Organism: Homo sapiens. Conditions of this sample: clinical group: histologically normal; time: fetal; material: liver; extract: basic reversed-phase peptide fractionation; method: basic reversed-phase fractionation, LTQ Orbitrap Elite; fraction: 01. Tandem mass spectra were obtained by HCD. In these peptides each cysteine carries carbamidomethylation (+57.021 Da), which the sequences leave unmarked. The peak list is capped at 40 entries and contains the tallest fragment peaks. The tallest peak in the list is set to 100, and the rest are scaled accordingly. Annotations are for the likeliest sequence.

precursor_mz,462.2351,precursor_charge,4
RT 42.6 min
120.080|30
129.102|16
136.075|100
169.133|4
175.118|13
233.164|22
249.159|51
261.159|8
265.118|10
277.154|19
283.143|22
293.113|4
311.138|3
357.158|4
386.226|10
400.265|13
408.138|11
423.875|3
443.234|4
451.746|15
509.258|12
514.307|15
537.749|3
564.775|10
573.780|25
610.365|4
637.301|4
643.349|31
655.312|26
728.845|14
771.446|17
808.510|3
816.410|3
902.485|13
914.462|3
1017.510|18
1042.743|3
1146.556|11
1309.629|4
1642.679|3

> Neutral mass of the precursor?
With 1.00728 as the proton mass, (m/z − 1.00728) × 4 = 1844.911 Da.

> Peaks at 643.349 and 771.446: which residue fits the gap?
A residue mass of 128.095, that of lysine (K), matches the observed gap of 128.097.

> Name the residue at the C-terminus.
That is arginine (R).

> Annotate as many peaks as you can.
120.08 [Imm-F]; 136.08 [Imm-Y]; 175.12 [y1]; 233.16 [internal LF-CO]; 249.16 [a2]; 261.16 [internal LF]; 265.12 [internal YE-CO]; 277.15 [b2]; 283.14 [internal FY-CO]; 293.11 [internal YE]; 311.14 [internal FY]; 386.23 [y6++]; 400.27 [y3]; 408.14 [internal YED]; 443.23 [y7-NH3++]; 451.75 [y7++]; 509.26 [y8++]; 514.31 [y4]; 564.78 [y9-H2O++]; 573.78 [y9++]; 643.35 [y5]; 655.31 [y10++]; 728.85 [y11++]; 771.45 [y6]; 902.49 [y7]; 1017.51 [y8]; 1146.56 [y9]

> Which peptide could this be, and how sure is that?
LYLFYEDMKENPKR - almost certain